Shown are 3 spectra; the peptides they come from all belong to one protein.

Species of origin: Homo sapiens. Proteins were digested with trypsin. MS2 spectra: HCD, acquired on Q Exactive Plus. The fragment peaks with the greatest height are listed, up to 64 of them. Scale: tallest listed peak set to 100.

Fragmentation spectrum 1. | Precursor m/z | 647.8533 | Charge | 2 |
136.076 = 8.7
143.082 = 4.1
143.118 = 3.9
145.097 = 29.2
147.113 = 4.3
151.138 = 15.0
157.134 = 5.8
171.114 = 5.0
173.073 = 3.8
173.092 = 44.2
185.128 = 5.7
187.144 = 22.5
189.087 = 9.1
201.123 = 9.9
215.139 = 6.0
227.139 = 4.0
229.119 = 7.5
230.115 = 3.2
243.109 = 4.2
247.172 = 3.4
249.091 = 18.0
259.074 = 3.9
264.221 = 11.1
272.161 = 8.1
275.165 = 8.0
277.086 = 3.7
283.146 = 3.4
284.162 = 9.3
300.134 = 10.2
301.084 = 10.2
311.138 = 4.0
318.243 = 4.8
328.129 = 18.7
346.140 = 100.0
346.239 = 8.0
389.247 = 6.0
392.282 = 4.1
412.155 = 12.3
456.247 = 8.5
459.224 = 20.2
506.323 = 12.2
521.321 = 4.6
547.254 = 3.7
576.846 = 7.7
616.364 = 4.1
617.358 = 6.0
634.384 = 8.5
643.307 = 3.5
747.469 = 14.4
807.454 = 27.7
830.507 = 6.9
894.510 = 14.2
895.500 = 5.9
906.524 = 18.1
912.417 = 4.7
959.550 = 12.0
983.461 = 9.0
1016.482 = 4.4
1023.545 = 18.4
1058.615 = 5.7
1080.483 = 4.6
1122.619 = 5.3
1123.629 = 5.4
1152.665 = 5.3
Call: TAVEM(+15.99)LQNQLK(+4.03) - 99%
Fragment assignments:
| m/z | ion |
|---|---|
| 145.097 | a2 |
| 151.138 | y1 |
| 173.092 | b2 |
| 264.221 | y2 |
| 272.161 | b3 |
| 392.282 | y3 |
| 506.323 | y4 |
| 617.358 | y5-NH3 |
| 634.384 | y5 |
| 643.307 | b6-H2O |
| 747.469 | y6 |
| 830.507 | y7-CH4SO |
| 894.510 | y7 |
| 959.550 | y8-CH4SO |
| 1023.545 | y8 |
| 1058.615 | y9-CH4SO |
| 1122.619 | y9 |
| 1123.629 | y9 13C |

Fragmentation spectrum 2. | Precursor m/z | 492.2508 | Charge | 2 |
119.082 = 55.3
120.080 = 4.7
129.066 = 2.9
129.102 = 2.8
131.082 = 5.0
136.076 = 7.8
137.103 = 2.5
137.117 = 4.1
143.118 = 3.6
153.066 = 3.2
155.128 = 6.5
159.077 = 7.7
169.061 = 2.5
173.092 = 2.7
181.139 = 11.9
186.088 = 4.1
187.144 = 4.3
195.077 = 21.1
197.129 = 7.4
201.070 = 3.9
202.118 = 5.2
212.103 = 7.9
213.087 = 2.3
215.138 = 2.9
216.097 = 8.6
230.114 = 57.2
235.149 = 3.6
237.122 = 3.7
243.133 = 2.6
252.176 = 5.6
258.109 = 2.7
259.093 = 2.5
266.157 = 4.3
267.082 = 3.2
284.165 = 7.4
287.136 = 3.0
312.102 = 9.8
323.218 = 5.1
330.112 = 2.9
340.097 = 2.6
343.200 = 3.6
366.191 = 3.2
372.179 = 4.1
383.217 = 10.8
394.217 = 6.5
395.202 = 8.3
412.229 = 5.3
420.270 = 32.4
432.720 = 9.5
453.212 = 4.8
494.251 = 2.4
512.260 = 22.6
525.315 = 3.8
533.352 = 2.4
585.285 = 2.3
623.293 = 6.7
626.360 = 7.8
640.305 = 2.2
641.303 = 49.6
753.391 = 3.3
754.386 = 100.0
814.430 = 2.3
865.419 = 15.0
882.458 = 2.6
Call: TQIEEMAR(+6.02) - 99%
Fragment assignments:
| m/z | ion |
|---|---|
| 181.139 | y1 |
| 202.118 | a2 |
| 212.103 | b2-H2O |
| 213.087 | b2-NH3 |
| 215.138 | int(IE-CO) |
| 230.114 | b2 |
| 235.149 | y2-NH3 |
| 243.133 | int(IE) |
| 252.176 | y2 |
| 259.093 | int(EE) |
| 343.200 | b3 |
| 366.191 | y3-NH3 |
| 372.179 | int(IEE) |
| 383.217 | y3 |
| 432.720 | y7-H2O++ |
| 494.251 | y4-H2O |
| 512.260 | y4 |
| 623.293 | y5-H2O |
| 641.303 | y5 |
| 754.386 | y6 |
| 865.419 | y7-NH3 |

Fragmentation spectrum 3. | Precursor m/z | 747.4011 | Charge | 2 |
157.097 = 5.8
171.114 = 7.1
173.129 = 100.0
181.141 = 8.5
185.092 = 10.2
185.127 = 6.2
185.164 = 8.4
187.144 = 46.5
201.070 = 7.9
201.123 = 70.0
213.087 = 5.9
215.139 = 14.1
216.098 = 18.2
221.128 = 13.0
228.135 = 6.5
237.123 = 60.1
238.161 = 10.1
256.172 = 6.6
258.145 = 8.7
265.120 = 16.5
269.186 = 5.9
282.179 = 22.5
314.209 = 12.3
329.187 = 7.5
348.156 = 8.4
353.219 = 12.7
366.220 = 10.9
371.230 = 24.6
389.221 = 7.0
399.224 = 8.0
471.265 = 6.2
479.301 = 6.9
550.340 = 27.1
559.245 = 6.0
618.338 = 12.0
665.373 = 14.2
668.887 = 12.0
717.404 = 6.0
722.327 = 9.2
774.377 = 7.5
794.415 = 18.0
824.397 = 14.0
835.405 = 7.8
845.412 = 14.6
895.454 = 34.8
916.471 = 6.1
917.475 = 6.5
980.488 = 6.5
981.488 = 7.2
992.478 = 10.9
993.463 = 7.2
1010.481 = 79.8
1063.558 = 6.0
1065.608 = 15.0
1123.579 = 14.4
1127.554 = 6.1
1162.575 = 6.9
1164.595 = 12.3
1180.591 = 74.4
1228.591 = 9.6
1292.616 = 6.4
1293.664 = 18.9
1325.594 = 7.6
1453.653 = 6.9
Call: SLLGIDTEDAIQGR(+6.02) - 99%
Fragment assignments:
| m/z | ion |
|---|---|
| 171.114 | int(LG) |
| 173.129 | a2 |
| 181.141 | y1 |
| 185.127 | int(AI) |
| 201.123 | b2 |
| 238.161 | y2 |
| 314.209 | b3 |
| 353.219 | b4-H2O |
| 366.220 | y3 |
| 371.230 | b4 |
| 399.224 | int(LGID) |
| 479.301 | y4 |
| 550.340 | y5 |
| 665.373 | y6 |
| 794.415 | y7 |
| 895.454 | y8 |
| 992.478 | y9-H2O |
| 993.463 | y9-NH3 |
| 1010.481 | y9 |
| 1123.579 | y10 |
| 1162.575 | y11-H2O |
| 1180.591 | y11 |
| 1293.664 | y12 |

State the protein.
Centromere protein F (CENPF, P49454).